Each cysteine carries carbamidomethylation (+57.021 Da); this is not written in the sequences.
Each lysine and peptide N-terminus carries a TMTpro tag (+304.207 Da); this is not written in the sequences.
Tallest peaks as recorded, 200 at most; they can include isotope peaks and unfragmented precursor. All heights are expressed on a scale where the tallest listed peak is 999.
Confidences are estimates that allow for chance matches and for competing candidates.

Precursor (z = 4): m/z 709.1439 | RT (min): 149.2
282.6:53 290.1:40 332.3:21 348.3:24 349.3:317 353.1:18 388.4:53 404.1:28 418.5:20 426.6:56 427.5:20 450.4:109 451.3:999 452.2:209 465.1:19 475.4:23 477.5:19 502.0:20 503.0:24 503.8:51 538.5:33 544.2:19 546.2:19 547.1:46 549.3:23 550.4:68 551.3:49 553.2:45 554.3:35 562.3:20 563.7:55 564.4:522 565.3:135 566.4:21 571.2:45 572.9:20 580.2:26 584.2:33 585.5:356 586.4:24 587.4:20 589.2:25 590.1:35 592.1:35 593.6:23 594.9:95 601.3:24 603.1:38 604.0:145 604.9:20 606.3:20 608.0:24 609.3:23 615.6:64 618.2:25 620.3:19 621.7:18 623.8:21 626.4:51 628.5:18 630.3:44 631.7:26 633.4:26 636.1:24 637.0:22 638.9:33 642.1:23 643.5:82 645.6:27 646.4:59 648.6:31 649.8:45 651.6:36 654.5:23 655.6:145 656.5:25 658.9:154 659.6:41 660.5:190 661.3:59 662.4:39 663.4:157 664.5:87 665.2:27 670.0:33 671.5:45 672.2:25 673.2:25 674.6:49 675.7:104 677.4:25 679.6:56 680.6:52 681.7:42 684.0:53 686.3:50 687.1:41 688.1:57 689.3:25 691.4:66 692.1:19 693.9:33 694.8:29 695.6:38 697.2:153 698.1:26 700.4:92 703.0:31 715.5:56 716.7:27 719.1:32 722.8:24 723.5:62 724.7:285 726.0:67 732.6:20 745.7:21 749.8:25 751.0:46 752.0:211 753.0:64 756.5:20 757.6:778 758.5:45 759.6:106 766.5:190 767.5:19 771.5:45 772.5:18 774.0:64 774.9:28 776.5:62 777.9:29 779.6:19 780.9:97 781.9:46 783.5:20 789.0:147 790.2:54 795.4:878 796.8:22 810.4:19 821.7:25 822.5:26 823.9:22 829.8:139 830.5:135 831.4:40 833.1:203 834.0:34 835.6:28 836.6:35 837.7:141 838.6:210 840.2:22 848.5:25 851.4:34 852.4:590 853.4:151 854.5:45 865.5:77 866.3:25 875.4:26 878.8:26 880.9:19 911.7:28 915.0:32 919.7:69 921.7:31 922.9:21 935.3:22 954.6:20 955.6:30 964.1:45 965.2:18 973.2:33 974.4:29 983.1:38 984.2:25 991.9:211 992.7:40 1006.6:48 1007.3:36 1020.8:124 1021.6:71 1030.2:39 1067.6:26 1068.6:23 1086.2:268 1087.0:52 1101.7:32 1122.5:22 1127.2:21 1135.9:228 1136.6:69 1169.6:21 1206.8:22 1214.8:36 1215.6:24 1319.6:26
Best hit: VTSMEPGYFDNLANTLLVLK, 99%
Modifications: only the fixed ones
Chemical formula: C117[13C]14H211N25[15N]4O37S
Explained intensity: 32%
Bond coverage: 9 of 19
Source protein: Leucine-rich repeats and immunoglobulin-like domains protein 3 (LRIG3, Q6UXM1)
Species: Homo sapiens
Stretches of unproven order: V1-E5, P6-G7, D10-L12, A13-L16
What each peak is:
- 451.3: y1
- 852.4: b5
- 564.4: y2
- 585.5: b8 2+
- 1086.2: b17 2+
- 1135.9: b18 2+
- 991.9: y15 2+
- 452.2: y1 M+1
- 833.1: y12 2+
- 663.4: y3
- 658.9: b9 2+
- 853.4: b5 M+1
- 829.8: b12 2+
- 565.3: y2 M+1
- 759.6: y11 2+
- 664.5: y3 M+1
- 776.5: y4
- 1006.6: b7
- 1169.6: b8

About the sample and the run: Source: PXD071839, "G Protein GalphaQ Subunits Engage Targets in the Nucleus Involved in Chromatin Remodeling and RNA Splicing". The sample was obtained from Homo sapiens. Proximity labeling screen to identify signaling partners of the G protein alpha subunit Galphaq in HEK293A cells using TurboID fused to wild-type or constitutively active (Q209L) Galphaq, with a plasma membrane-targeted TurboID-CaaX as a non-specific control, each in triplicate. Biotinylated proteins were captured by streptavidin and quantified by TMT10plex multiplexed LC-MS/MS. Sample conditions: strain: HEK293A; material: cells; extract: streptavidin pulldown of biotinylated proteins; multiplexed conditions: Galphaq(Q209L)-TurboID, Galphaq(wild type)-TurboID, TurboID-CaaX control. Proteolytic enzyme: trypsin. How were the spectra acquired? On Orbitrap Fusion, using CID. Fragment tolerance: 0.5 m/z.